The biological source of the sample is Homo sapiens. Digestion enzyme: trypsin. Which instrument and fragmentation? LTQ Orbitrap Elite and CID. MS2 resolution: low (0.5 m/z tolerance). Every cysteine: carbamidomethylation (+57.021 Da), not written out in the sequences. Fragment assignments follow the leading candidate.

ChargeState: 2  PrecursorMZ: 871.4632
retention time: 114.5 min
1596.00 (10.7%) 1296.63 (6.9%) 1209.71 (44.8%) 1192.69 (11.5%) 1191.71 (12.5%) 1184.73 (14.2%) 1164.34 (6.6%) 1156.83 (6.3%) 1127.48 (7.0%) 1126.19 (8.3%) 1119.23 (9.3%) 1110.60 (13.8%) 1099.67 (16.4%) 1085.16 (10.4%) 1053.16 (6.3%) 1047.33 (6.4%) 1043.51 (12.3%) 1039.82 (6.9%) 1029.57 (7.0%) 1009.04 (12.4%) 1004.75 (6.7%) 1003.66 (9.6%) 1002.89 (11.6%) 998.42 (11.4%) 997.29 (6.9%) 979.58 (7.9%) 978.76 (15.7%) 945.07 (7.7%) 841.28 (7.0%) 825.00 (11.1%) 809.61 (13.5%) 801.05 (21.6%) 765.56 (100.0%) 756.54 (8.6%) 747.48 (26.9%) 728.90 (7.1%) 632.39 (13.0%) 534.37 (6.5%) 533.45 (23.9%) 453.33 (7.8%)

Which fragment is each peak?
y5 or b5-H2O = 533.45, y6 = 632.39, y14-H2O 2+ = 756.54, y14 2+ = 765.56, y15 2+ = 801.05, b10 = 1110.60, y11 = 1191.71, b11 = 1209.71, b12 = 1296.63, b15 = 1596.00

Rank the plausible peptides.
[Formyl]-IAPQLSTEELVSLGEK
Confidence in the match: 90%
Runners-up: none in contention

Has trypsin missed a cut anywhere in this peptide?
No.

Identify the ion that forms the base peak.
m/z 765.56, ion y14 2+, the last 14 residues (PQLSTEELVSLGEK), charge 2+.

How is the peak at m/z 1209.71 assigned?
Ion: b11. m/z: 1209.71. Corresponds to the first 11 residues (IAPQLSTEELV), charge 1+.

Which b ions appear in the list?
b10, b11, b12 and b15.